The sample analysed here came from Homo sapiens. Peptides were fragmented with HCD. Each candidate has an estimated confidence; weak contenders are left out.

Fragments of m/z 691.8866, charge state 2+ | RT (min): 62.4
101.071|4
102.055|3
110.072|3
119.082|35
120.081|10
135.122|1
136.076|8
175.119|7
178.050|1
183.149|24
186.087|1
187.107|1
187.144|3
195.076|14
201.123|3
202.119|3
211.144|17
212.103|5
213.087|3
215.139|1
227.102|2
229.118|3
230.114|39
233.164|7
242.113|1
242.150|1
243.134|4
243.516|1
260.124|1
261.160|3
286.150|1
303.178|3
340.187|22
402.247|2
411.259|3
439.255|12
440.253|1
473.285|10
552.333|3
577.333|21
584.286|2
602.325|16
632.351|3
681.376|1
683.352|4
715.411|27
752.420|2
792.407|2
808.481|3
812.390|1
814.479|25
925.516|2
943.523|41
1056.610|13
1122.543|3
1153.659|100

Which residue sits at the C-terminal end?
R = arginine.

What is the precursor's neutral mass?
By the relation M = (m/z − 1.00728) × 2, M is 1381.759 Da.

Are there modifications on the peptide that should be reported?
No modifications to list.

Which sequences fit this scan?
TQPLEVLEAVQR
Probability correct: 0.99

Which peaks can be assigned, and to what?
1153.66: y10, 943.52: y8, 230.11: b2, 715.41: y6, 814.48: y7, 183.15: PL-28 internal, 340.19: PLE internal, 577.33: y10(2+), 211.14: PL internal, 602.33: y5, 1056.61: y9, 439.26: PLEV internal, 473.29: y4, 175.12: y1, 212.10: b2-18, 101.07: immonium Q, 243.13: LE internal, 229.12: EV internal, 303.18: y2, 202.12: a2, 213.09: b2-17, 201.12: EV-28 internal, 102.06: immonium E, 402.25: y3, 925.52: y8-18, 215.14: LE-28 internal, 286.15: y2-17, 440.25: b4

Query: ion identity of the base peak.
The m/z 1153.659 peak is y10, meaning the last 10 residues (PLEVLEAVQR), charge 1+.

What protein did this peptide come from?
Ubiquitin-like modifier-activating enzyme 1 (UBA1, P22314), residues 682 to 693.